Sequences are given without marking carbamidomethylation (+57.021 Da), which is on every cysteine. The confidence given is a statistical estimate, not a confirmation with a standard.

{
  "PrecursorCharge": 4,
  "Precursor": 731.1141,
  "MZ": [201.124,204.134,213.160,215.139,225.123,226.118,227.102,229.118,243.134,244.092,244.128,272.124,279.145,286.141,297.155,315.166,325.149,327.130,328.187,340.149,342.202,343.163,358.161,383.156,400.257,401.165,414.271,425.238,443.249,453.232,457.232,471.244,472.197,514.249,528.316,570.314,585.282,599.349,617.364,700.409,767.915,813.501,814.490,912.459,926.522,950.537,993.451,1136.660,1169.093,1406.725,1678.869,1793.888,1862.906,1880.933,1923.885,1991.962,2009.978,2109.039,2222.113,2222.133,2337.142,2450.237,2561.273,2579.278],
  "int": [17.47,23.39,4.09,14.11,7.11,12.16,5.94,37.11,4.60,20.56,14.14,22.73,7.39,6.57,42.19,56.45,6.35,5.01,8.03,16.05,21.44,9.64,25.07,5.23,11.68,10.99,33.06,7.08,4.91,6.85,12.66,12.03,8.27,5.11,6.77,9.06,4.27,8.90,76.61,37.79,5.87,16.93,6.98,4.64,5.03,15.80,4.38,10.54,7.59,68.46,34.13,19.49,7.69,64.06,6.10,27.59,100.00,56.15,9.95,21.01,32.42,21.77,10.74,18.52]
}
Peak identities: y2 +GK (204.13); y4 +PL (414.27); y5 +N (528.32); y6 +A (599.35); y7 +T (700.41); y9 +HL (950.54); y13 (1406.73); y14^2 +K (767.92); y16 +GS (1678.87); y17 +D (1793.89); y18 +S (1880.93); y19 +E (2009.98); y20 +V (2109.04); y21 +L (2222.13); y22 +D (2337.14); y22^2 (1169.09); y23 +L (2450.24); y24 +E (2579.28); b3 +AN[Deamidated]G (244.09); b4 +V (343.16); b5 +E (472.20); b6 +L (585.28); b9 +DLV (912.46); y18-H2O (1862.91); y19-H2O (1991.96); y24-H2O (2561.27); b4-H2O (325.15); a4 (315.17); int VE-CO (201.12); int LV (213.16); int LT (215.14); int EL-H2O (225.12); int VE (229.12); int EL (243.13); int N[Deamidated]GV (272.12); int GVE (286.14); int DLV (328.19); int ELD-H2O (340.15); int VEL (342.20); int ELD (358.16); int N[Deamidated]GVE (401.17); int VELD (457.23); int ELDL (471.24)
Sequence: AN[Deamidated]GVELDLVESDGSKPTEEHLTANPLGK
Confidence in the match: very likely
Mods: deamidation on N2
Formula: C124H201N33O48
Taxon: Verticillium dahliae
Neutral mass: 2920.427 Da
Stretches of unproven order: A1-G3, G13-S14, P16-E19, H20-L21, P25-L26, G27-K28

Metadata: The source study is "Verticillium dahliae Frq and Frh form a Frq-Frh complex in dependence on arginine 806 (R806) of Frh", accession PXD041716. Sampled organism(s): Verticillium dahliae JR2. Sample conditions: strain: JR2; material: mycelium; medium: simulated xylem medium; time: 2 days; extract: GFP pull-down eluate. Protease for the digest: trypsin. Measurements were performed with Q Exactive HF as the instrument. Processing: isotope clusters collapsed and converted to charge 1; other peaks left as measured.